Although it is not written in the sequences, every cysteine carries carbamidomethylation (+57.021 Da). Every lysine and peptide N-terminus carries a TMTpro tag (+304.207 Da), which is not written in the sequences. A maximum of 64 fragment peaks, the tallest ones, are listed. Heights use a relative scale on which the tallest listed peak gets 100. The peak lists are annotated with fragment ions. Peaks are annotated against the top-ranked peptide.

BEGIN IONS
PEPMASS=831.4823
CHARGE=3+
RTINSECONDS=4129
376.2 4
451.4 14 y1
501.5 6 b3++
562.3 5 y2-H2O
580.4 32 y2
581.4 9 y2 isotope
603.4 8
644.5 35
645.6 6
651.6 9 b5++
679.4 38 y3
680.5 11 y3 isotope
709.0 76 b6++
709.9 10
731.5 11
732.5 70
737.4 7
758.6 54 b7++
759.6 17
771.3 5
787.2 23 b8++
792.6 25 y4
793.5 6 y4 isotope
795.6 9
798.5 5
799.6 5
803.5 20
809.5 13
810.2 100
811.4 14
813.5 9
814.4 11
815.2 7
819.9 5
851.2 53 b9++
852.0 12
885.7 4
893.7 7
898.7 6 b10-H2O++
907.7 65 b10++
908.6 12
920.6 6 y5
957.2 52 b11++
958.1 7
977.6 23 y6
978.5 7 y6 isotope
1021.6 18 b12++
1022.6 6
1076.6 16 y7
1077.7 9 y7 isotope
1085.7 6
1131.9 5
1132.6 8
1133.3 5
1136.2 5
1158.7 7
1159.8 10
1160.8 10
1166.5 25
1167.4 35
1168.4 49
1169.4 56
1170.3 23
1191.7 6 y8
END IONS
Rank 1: KYTWNDVGQLVEK [99%]
Formula: C96[13C]21H185N21[15N]6O31; Mass error: -0.2 ppm; Explained intensity: 46%; Source protein: Glycogen debranching enzyme (AGL, P35573); Location: 191-203; Taxon: Homo sapiens; Residues the ladder does not order: K1-T3, W4-N5

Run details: The sample under study is from Homo sapiens. Recorded for this sample: material: retina (macular punch inferior to fovea); mixed in multiplex: post-mortem interval 12 h and 18 h, 7 donors; fraction: high pH fraction 33% acetonitrile. Enzyme: trypsin. For these measurements the instrument was Orbitrap Eclipse and fragmentation was done by CID. Low-resolution MS/MS; allow 0.5 m/z on fragment masses.